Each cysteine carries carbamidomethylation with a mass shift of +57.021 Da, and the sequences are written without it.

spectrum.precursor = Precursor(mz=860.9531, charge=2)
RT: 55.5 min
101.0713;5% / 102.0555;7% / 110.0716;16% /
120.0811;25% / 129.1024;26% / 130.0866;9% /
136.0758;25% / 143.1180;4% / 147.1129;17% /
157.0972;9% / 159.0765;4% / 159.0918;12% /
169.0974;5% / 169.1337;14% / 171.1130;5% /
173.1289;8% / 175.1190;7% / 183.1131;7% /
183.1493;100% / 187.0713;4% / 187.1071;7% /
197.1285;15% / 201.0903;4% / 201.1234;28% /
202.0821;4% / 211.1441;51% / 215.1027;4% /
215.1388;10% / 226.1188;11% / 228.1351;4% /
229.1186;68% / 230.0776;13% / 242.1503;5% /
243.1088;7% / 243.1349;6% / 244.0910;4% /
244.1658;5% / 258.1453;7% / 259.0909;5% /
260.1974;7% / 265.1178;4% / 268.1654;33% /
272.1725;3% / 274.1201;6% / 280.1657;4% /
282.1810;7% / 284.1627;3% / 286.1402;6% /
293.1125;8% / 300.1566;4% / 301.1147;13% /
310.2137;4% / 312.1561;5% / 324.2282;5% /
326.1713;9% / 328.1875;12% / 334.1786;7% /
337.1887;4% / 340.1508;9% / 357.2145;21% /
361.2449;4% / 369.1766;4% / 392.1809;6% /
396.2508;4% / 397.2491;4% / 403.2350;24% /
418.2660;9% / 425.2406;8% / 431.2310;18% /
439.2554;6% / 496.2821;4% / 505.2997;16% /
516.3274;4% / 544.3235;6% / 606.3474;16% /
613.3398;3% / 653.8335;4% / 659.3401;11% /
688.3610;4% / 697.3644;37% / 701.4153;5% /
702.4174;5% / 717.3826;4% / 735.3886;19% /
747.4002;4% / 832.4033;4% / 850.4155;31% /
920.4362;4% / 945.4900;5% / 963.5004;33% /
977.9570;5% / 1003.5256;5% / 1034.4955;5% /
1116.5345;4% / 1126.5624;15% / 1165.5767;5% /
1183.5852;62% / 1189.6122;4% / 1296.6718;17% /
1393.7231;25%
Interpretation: LDVPLGYLDETSGTLK [high, 99%]
Formula: C77H125N17O27
Calculated monoisotopic mass: 1719.8931 Da
Error: -0.8 ppm
Share of listed intensity explained: 68%
Species: Saccharomyces cerevisiae
Observed mass: 1719.892 Da
Interpreted peaks: 102.0555 = imm(E) | 129.1024 = y1-H2O | 130.0866 = y1-NH3 | 136.0758 = imm(Y) | 143.1180 = internal LG-CO | 147.1129 = y1 | 159.0765 = internal GT | 169.1337 = internal VP-CO | 171.1130 = internal LG | 183.1493 = internal PL-CO | 187.1071 = internal DV-CO | 197.1285 = internal VP | 201.1234 = a2 | 211.1441 = internal PL | 215.1027 = internal DV | 215.1388 = internal TL | 229.1186 = b2 | 260.1974 = y2 | 268.1654 = internal PLG | 310.2137 = internal VPL | 312.1561 = internal DVP | 328.1875 = b3 | 334.1786 = internal LGY | 361.2449 = y3 | 392.1809 = internal YLD | 418.2660 = y4 | 425.2406 = b4 | 431.2310 = internal PLGY | 505.2997 = y5 | 606.3474 = y6 | 659.3401 = internal PLGYLD | 688.3610 = y13-H2O++ | 697.3644 = y13++ | 717.3826 = y7-H2O | 735.3886 = y7 | 832.4033 = y8-H2O | 850.4155 = y8 | 945.4900 = y9-H2O | 963.5004 = y9 | 1126.5624 = y10 | 1165.5767 = y11-H2O | 1183.5852 = y11 | 1296.6718 = y12 | 1393.7231 = y13

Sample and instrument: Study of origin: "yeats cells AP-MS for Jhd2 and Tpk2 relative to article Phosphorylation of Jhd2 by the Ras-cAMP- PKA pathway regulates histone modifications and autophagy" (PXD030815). Species of origin: Saccharomyces cerevisiae. Recorded for this sample: material: affinity-purified protein complexes from cell lysate; medium: YPD rich medium; time: grown to OD600 1.0; extract: anti-FLAG or IgG bead affinity purification, on-bead trypsin digest. enzyme=trypsin. Instrument used: Q Exactive HF. Fragmentation used: HCD.